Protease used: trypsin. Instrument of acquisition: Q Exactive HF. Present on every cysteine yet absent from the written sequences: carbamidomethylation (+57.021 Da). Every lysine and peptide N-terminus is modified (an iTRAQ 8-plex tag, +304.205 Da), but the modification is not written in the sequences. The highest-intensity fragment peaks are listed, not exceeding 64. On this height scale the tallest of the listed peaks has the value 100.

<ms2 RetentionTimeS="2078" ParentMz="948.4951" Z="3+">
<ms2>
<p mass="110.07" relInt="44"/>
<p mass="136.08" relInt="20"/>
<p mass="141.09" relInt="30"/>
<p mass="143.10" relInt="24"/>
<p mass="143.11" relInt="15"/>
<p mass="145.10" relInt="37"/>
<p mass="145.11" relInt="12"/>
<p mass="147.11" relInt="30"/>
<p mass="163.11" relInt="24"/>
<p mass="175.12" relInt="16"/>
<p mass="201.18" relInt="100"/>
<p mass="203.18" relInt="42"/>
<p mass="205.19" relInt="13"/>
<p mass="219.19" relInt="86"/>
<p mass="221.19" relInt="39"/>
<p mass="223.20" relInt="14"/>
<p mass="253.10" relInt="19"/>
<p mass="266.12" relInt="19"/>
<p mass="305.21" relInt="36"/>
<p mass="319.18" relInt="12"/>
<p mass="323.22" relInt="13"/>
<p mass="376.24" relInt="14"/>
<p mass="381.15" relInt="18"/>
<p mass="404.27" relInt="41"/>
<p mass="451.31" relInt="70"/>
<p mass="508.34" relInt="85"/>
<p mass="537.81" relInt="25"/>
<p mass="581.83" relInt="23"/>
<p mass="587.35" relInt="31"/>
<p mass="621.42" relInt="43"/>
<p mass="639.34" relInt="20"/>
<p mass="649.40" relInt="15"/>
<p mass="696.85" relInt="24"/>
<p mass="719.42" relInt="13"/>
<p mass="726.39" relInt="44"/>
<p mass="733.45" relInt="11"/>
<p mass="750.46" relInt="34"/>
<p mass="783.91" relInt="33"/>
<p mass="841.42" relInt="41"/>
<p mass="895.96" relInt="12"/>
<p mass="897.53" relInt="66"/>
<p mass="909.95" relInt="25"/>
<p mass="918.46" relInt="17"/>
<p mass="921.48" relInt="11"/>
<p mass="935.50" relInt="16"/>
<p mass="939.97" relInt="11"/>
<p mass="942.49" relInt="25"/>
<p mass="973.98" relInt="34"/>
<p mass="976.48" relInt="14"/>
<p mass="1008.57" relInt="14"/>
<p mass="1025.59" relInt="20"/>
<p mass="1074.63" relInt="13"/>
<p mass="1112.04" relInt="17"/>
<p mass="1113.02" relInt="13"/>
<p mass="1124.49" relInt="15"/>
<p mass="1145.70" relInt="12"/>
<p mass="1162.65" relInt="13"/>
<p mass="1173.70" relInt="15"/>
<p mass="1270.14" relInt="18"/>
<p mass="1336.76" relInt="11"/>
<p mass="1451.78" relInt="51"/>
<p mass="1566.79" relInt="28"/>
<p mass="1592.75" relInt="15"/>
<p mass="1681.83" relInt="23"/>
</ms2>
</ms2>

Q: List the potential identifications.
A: TSRPGTAVVYDN(deam)DHQFEIGK
Assignment confidence: firm, 99%

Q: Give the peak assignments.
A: y1 +K 451.31; y2 +G 508.34; y3 +I 621.42; y4 +E 750.46; y5 +F 897.53; y6 +Q 1025.59; y7 +H 1162.65; y7^2 581.83; y8^2 +D 639.34; y9^2 +N(deam) 696.85; b3 +TSR 649.40; b8 1074.63; b8^2 537.81; b9 +V 1173.70; b9^2 587.35; b10 +Y 1336.76; b11 +D 1451.78; b11^2 726.39; b12 +N(deam) 1566.79; b12^2 783.91; b13 +D 1681.83; b13^2 841.42; b14^2 +H 909.95; b15^2 +Q 973.98; b17^2 +FE 1112.04; y6-NH3 1008.57; parent-H2O^3 942.49; internal DH 253.10; internal HQ 266.12; internal DHQ 381.15; imm. H 110.07; imm. Y 136.08

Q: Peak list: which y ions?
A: y1, y2, y3, y4, y5, y6, y7, y8 and y9.

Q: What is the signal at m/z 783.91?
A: At m/z 783.91: b12^2, corresponding to the first 12 residues (TSRPGTAVVYDN), charge 2+.

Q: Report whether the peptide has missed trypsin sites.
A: No missed sites.

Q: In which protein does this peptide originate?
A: transketolase (C7M84_021151, A0A423SA92), residues 477 to 496.